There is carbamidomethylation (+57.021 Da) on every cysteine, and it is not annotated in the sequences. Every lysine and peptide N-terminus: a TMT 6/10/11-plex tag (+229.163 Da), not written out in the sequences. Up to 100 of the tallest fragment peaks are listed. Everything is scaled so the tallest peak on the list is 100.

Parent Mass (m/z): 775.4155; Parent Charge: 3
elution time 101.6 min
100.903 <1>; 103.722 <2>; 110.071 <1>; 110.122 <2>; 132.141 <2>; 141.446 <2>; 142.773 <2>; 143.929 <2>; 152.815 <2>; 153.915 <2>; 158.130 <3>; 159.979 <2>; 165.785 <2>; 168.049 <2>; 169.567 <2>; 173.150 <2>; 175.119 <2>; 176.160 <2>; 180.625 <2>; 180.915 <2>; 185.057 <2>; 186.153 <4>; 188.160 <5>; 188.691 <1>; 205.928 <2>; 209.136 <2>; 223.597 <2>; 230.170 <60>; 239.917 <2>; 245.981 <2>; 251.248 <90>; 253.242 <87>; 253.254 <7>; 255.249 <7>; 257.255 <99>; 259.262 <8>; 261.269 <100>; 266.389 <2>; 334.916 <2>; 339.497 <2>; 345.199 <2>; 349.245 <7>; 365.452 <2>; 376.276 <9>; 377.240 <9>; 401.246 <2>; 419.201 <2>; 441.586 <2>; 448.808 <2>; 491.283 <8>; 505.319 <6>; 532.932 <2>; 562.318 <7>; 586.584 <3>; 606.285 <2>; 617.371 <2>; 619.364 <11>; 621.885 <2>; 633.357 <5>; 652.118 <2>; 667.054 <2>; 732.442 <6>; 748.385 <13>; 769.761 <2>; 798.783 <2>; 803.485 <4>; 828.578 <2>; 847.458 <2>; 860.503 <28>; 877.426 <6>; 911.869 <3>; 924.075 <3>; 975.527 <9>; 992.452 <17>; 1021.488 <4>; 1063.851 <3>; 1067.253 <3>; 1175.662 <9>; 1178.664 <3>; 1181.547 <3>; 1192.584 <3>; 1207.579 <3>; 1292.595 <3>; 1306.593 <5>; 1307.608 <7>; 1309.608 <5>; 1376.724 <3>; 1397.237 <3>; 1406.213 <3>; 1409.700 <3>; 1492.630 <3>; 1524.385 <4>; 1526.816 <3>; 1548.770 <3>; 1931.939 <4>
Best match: FNAADEDKDGALNEK
Match probability: 99%
Modifications: only the fixed ones
Monoisotopic mass: 2323.2264 Da
Error: -0.8 ppm
Backbone bonds with an ion: 14 of 14
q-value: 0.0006
Source protein: Reticulocalbin-3 (MGAL_10B027368, A0A8B6F3F2)
Fragment assignments:
ion	m/z
whole tag	230.170
a1	349.245
y1	376.276
b1	377.240
b2	491.283
y2	505.319
b3	562.318
y3	619.364
b4	633.357
y4	732.442
b5	748.385
y5	803.485
y6	860.503
b6	877.426
y7	975.527
b7	992.452
b14-NH3	1931.939

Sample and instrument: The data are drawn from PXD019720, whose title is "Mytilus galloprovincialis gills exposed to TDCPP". The sample derives from Mytilus galloprovincialis. Conditions of this sample: run type: fraction series; material: gills; mixed conditions: control, solvent control (acetone) and TDCPP 10 µg/L at 7 and 28 days; extract: high pH reversed-phase peptide fraction; fraction: fraction 3. The protease here was trypsin. Acquired on LTQ Orbitrap Elite.